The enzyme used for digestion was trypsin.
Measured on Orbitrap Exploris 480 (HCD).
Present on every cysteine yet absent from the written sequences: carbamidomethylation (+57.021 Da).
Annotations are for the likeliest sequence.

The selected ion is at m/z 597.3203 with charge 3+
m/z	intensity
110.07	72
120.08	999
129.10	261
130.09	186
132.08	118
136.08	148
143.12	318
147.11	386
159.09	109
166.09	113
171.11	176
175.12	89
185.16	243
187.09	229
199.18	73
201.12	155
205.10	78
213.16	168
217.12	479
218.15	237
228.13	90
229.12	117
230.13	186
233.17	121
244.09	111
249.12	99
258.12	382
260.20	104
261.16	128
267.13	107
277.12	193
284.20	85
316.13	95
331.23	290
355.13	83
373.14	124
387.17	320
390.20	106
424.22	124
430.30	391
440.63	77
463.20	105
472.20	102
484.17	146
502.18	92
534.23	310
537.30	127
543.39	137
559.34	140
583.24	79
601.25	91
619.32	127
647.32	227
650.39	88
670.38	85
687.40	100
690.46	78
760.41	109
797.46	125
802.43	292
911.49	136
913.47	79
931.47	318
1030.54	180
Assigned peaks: y1 +K (147.11), y2 +A (218.15), y3 +L (331.23), y4 +V (430.30), y5 +E (559.34), y6 +Q (687.40), y7 +D (802.43), y8 +E (931.47), y9 +V (1030.54), b2 +AW (258.12), b3 +E (387.17), b4 +F (534.23), b5 +I (647.32), b6 +L (760.41), y1-18 (129.10), y1-17 (130.09), y2-17 (201.12), y6-17 (670.38), y8-18 (913.47), a2 (230.13), a5 (619.32), LV-28 internal (185.16), LV internal (213.16), VE internal (229.12), FI-28 internal (233.17), DQ internal (244.09), EF-28 internal (249.12), FI internal (261.16), EF internal (277.12), VLA internal (284.20), WE internal (316.13), EDQ-18 internal (355.13), EDQ internal (373.14), EFI internal (390.20), WEF internal (463.20), VEDQ internal (472.20), EDQE internal (502.18), immonium F (120.08), immonium W (159.09)
Putative peptide: AWEFILVEDQEVLAK, probability 0.99
Modifications: none
Chemical formula: C84H128N18O25
Mass error: +5.2 ppm
Bonds covered: 13 of 14
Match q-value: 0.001